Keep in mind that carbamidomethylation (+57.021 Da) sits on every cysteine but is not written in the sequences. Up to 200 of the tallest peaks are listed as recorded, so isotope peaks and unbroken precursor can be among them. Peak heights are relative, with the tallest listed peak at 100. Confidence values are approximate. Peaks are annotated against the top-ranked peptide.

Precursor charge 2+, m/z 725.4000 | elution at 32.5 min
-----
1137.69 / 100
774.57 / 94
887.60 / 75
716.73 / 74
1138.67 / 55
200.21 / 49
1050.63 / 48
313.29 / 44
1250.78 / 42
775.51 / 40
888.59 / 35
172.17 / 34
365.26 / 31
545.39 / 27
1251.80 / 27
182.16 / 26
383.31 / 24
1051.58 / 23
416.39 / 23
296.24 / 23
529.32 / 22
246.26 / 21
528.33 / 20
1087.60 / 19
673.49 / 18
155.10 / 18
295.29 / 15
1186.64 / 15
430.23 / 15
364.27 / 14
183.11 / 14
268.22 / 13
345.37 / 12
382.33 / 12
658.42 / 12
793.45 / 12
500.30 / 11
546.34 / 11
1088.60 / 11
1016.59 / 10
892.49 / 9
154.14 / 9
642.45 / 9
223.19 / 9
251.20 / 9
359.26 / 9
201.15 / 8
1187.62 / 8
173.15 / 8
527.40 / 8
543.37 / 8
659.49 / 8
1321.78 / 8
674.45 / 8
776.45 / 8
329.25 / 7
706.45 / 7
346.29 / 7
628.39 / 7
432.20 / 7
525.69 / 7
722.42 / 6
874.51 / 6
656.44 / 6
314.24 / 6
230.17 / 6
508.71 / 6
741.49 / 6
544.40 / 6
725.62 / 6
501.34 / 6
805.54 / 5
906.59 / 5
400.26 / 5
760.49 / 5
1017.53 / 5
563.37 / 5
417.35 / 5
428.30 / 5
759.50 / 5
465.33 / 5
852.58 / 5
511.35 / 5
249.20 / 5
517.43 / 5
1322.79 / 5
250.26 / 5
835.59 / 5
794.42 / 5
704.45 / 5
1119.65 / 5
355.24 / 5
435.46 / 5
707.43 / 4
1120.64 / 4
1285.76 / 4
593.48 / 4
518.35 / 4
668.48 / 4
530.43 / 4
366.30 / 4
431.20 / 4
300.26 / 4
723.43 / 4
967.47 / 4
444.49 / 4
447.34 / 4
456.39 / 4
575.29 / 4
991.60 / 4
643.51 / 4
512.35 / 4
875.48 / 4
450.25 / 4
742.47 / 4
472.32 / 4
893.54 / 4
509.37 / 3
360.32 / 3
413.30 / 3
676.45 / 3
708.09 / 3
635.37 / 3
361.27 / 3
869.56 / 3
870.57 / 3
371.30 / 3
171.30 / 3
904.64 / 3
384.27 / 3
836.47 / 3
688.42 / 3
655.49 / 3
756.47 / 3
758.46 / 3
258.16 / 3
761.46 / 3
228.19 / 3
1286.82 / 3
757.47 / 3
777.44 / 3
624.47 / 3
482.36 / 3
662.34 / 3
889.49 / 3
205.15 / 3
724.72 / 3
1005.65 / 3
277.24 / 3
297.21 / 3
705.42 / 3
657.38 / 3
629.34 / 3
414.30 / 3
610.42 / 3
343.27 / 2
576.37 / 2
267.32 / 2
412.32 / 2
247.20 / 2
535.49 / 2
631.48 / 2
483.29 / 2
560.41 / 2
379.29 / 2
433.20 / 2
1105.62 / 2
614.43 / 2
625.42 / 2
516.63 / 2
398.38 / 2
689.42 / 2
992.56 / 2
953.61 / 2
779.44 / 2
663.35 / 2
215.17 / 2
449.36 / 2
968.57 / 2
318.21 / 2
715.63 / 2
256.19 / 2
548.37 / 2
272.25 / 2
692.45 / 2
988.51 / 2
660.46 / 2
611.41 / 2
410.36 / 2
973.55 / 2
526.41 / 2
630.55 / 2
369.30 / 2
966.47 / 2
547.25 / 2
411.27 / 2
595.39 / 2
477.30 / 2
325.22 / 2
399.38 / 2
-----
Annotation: 246.26: y2 +VK | 345.37: y3 +V | 416.39: y4 +A | 673.49: y6 +QE | 774.57: y7 +T | 887.60: y8 +I | 1050.63: y9 +Y | 1137.69: y10 +S | 1250.78: y11 +I | 1321.78: y12 +A | 200.21: b2 +QA | 313.29: b3 +I | 400.26: b4 +S | 563.37: b5 +Y | 676.45: b6 +I | 1105.62: b10 | 398.38: y4-H2O | 527.40: y5-H2O | 528.33: y5-NH3 | 655.49: y6-H2O | 656.44: y6-NH3 | 756.47: y7-H2O | 869.56: y8-H2O | 1119.65: y10-H2O | 182.16: b2-H2O | 295.29: b3-H2O | 296.24: b3-NH3 | 382.33: b4-H2O | 383.31: b4-NH3 | 658.42: b6-H2O | 759.50: b7-H2O | 760.49: b7-NH3 | 1016.59: b9-H2O | 1087.60: b10-H2O | 1186.64: b11-H2O | 1285.76: b12-H2O | 172.17: a2 | 545.39: y5 or b5-H2O | 716.73: p-H2O 2+ | 384.27: b4-NH3 isotope | 417.35: y4 isotope | 657.38: y6-NH3 isotope | 674.45: y6 isotope | 761.46: b7-NH3 isotope | 775.51: y7 isotope | 888.59: y8 isotope | 1051.58: y9 isotope | 1138.67: y10 isotope | 1187.62: b11-H2O isotope | 1251.80: y11 isotope | 1322.79: y12 isotope
Likeliest peptide: QAISYITQEAVVK
Probability: 99%
Molecular formula: C65H108N16O21; Calculated monoisotopic mass: 1448.7875 Da; Error: -1.4 ppm; Explained intensity: 61%; Cleavages seen: 10 of 12; Measured neutral mass: 1448.785 Da

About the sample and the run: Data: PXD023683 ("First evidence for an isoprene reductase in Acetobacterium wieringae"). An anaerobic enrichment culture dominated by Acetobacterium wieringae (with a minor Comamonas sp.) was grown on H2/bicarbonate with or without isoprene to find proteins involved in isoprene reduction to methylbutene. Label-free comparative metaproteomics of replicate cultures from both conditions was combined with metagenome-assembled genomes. Conditions of this sample: organism: enrichment culture (Acetobacterium wieringae and Comamonas sp.); material: cells; medium: H2/bicarbonate minimal medium; treatment: isoprene; time: 10 days. Digest: trypsin. Tandem mass spectra were obtained on Orbitrap Fusion Lumos by means of HCD fragmentation. Fragment masses are of low resolution, good to about 0.5 m/z.